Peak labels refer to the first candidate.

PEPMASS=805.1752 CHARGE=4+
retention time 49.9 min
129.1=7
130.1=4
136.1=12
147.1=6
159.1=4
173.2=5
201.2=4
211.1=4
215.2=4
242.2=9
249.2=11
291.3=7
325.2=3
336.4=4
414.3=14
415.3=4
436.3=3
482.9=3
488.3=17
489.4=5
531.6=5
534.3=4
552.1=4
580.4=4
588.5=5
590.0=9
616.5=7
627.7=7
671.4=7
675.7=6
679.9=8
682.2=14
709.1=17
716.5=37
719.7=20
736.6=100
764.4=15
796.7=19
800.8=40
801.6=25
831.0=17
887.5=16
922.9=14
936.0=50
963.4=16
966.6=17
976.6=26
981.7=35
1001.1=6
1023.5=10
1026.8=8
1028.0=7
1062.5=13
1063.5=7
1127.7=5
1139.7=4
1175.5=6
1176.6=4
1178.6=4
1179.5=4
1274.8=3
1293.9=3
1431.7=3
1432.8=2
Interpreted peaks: y1 147.1, y3 291.3, y5 534.3, y6 671.4, y6^2 336.4, y8 963.4, y9 1062.5, y10 1175.5, y10^2 588.5, y19^2 1139.7, y21^3 831.0, y25^3 981.7, b3 414.3, b17^3 682.2, b18^3 719.7, b24^3 976.6, y1-H2O 129.1, b4-H2O^2 242.2, a2 249.2, y16^2 or y24^3 936.0, p-H2O^4 800.8, imm Y 136.1, b3 iso1 415.3, y9 iso1 1063.5, y10 iso1 1176.6
Call: YLHSLNIVHRDIKPENLLVYEHQDGSK
Match confidence: 0.99
Elemental formula: C144H225N41O43
Monoisotopic mass: 3216.6680 Da
Precursor mass error: +1.1 ppm
Intensity explained: 45%
Cleavages seen: 11 of 26
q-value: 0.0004
Precursor neutral mass: 3216.672 Da

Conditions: The sample is from Mus musculus. The sample: strain: Swiss; material: brain synaptic membrane fraction; time: postnatal day 15. Proteins were subjected to digestion with trypsin. Precursors were fragmented using HCD; instrument: Orbitrap Fusion. Fragments were measured at unit resolution, so match them within 0.5 m/z.